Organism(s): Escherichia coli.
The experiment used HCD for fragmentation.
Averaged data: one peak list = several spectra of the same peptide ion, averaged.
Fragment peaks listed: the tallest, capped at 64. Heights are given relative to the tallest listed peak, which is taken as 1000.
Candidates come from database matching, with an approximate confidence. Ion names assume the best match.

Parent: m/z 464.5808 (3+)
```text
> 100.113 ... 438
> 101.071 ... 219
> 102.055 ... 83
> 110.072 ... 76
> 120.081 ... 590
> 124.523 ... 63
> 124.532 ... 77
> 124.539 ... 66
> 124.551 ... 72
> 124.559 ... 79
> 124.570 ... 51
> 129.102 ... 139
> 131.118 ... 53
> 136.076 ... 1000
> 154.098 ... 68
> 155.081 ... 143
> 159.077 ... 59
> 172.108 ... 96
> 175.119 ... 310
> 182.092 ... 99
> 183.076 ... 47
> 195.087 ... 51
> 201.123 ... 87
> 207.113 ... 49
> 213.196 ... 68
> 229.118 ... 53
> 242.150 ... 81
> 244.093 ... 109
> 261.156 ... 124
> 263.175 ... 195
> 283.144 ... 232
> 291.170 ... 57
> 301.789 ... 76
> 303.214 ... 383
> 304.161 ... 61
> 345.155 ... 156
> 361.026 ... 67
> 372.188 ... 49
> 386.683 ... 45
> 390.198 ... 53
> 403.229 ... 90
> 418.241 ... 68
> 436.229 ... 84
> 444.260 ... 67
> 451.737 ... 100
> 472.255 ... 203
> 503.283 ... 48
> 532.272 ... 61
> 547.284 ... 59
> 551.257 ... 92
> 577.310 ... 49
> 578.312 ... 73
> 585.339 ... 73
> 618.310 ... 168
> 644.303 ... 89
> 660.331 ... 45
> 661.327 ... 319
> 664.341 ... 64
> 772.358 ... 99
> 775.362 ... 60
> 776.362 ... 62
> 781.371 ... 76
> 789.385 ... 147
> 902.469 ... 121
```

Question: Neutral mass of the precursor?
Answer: Subtract 1.00728 from the m/z and multiply the result by 3: 1390.721 Da.

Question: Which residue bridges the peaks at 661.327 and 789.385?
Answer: The difference is 128.058, which corresponds to glutamine (Q), residue mass 128.059.

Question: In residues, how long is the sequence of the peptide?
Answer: The peptide is 11 residues long.

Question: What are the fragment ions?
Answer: 175.119 (y1) | 303.214 (y2) | 418.241 (y3) | 547.284 (y4) | 661.327 (y5) | 789.385 (y6) | 902.469 (y7) | 451.737 (y7^2) | 644.303 (y5-NH3) | 772.358 (y6-NH3) | 386.683 (y6-NH3^2) | 182.092 (b2-H2O) | 183.076 (b2-NH3) | 345.155 (b3-H2O) | 472.255 (b4-H2O) | 585.339 (b5-H2O) | 101.071 (a1) | 172.108 (a2) | 242.150 (internal-LQ) | 244.093 (internal-NE) | 263.175 (internal-YI(+14.02)-CO) | 291.170 (internal-YI(+14.02)) | 102.055 (immonium E) | 136.076 (immonium Y)

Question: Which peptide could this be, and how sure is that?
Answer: QAYI(+14.02)LQNEDKR
How sure: 0.99
Runners-up: none found

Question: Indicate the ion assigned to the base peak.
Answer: The signal at m/z 136.076 is annotated immonium Y: the immonium ion of tyrosine.

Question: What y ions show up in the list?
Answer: y1, y2, y3, y4, y5, y6 and y7.

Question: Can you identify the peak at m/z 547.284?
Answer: At m/z 547.284 the ion is y4, which denotes the last 4 residues (EDKR), charge 1+.

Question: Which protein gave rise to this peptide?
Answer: Aerobic glycerol-3-phosphate dehydrogenase (glpD, P13035), residues 244 to 254.